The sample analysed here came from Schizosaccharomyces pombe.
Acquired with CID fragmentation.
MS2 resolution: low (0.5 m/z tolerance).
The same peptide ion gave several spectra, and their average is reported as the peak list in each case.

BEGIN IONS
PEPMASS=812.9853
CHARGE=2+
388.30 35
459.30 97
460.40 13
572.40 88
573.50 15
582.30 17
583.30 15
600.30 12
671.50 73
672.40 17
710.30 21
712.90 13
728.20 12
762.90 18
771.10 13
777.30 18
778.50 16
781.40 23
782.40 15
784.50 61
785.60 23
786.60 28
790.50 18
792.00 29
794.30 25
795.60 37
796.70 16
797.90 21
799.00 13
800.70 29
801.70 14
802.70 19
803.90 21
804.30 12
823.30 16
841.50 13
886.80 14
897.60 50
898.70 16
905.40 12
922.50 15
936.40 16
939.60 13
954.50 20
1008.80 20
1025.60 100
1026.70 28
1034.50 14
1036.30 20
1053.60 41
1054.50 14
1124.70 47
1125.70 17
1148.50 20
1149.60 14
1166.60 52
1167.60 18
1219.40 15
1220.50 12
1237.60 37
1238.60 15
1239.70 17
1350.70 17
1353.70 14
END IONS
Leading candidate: LSANDVQLLVLAIQK
Estimated probability: 99%
Molecular formula: C73H129N19O22 | Explained intensity: 65% | From protein: Protein atp11, mitochondrial (atp11, P87127) | Residues: 232-246 | Protein's organism: Schizosaccharomyces pombe | Order taken from the database: L1-S2, Q14-K15
Peaks accounted for: 388.30 = y3 | 459.30 = y4 | 460.40 = y4 M+1 | 572.40 = y5 | 573.50 = y5 M+1 | 582.30 = b6-H2O | 600.30 = b6 | 671.50 = y6 | 672.40 = y6 M+1 | 710.30 = b7-H2O | 712.90 = y13++ | 728.20 = b7 | 784.50 = y7 | 785.60 = y7 M+1 | 803.90 = parent-H2O++ | 841.50 = b8 | 897.60 = y8 | 898.70 = y8 M+1 | 936.40 = b9-H2O | 954.50 = b9 | 1025.60 = y9 | 1026.70 = y9 M+1 | 1053.60 = b10 | 1054.50 = b10 M+1 | 1124.70 = y10 | 1125.70 = y10 M+1 | 1166.60 = b11 | 1167.60 = b11 M+1 | 1237.60 = b12 | 1238.60 = b12 M+1 | 1239.70 = y11 | 1350.70 = b13 | 1353.70 = y12